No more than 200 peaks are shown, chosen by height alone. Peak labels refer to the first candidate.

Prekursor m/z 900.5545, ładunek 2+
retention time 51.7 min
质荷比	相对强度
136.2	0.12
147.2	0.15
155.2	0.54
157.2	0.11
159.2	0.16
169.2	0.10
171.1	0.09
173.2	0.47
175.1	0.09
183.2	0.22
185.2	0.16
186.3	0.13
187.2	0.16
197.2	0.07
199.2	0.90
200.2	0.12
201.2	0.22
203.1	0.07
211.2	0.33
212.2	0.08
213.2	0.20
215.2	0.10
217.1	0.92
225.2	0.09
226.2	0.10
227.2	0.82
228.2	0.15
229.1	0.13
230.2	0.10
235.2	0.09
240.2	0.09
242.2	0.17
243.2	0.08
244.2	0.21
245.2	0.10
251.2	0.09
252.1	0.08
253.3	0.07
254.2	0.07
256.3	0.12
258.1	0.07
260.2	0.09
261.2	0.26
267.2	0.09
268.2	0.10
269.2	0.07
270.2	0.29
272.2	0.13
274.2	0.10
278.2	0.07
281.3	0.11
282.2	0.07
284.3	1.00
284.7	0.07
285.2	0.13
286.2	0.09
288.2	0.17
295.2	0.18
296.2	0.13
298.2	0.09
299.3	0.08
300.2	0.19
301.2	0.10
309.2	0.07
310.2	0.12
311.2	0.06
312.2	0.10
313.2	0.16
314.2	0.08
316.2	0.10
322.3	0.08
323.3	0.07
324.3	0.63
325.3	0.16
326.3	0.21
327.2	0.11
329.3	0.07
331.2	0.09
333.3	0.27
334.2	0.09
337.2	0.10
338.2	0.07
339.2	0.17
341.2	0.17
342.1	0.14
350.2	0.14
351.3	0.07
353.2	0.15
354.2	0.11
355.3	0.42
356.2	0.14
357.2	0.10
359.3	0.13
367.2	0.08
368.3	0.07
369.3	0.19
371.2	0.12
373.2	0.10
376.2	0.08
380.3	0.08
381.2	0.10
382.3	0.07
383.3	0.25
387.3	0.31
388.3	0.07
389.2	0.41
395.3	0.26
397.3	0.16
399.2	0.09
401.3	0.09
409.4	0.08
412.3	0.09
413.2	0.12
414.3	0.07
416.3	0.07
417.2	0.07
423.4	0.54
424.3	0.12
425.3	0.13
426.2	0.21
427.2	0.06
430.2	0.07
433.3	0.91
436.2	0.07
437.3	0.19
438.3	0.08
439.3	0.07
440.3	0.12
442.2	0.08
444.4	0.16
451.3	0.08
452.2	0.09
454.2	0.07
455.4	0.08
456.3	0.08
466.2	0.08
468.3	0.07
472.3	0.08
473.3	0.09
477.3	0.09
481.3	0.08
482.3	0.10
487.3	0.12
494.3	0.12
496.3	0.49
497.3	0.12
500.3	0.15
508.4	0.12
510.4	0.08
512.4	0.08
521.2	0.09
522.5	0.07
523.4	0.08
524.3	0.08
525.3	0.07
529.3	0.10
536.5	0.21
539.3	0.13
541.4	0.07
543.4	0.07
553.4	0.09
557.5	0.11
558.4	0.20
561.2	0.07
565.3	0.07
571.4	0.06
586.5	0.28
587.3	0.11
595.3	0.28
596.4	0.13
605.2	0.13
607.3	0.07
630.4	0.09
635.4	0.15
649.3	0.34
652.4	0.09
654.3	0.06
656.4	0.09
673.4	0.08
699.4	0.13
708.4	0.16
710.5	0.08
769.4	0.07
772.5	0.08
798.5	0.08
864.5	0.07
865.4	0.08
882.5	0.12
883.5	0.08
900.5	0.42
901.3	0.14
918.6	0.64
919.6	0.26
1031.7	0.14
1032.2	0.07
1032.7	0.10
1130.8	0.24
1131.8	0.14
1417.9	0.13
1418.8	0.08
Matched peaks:
y1 147.2
y2 333.3
y3 496.3
y4 595.3
y5 708.4
y7 918.6
y8 1031.7
y9 1130.8
y12 1417.9
b2 227.2
b3 284.3
b4 383.3
b6 557.5
b8 769.4
b9 882.5
y2-NH3 316.2
b5-H2O 452.2
b6-H2O 539.3
b7-H2O 652.4
b9-H2O 864.5
a2 199.2
a3 256.3
a4 355.3
Imm-Y 136.2
Imm-W 159.2
y3 M+1 497.3
y4 M+1 596.4
b9 M+1 883.5
y7 M+1 919.6
y9 M+1 1131.8
y12 M+1 1418.8
ID: LLGVSSIVIPLLVYWK, 99%
Modified residues: none | Calculated mass: 1799.0961 Da | Precursor mass error: -0.9 ppm | Matched intensity: 25% | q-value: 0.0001 | Organism: Apis mellifera | Neutral mass: 1799.094 Da | Stretches of unproven order: P10-L11

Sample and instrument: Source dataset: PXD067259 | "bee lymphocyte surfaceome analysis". Derived from Apis mellifera. The study maps the cell surface proteome (surfaceome) of honey bee hemocytes to catalogue proteins that mediate immune cell interactions. Hemocytes were shaved with trypsin to release surface peptides, which were analysed by shotgun proteomics alongside transcriptomics. Experimental condition: material: hemocytes; extract: cell-surface tryptic shaving peptides. Enzyme used for proteolysis: trypsin. Fragmentation was carried out by HCD, with Orbitrap Exploris 240 as the instrument. Fragment tolerance: 0.5 m/z.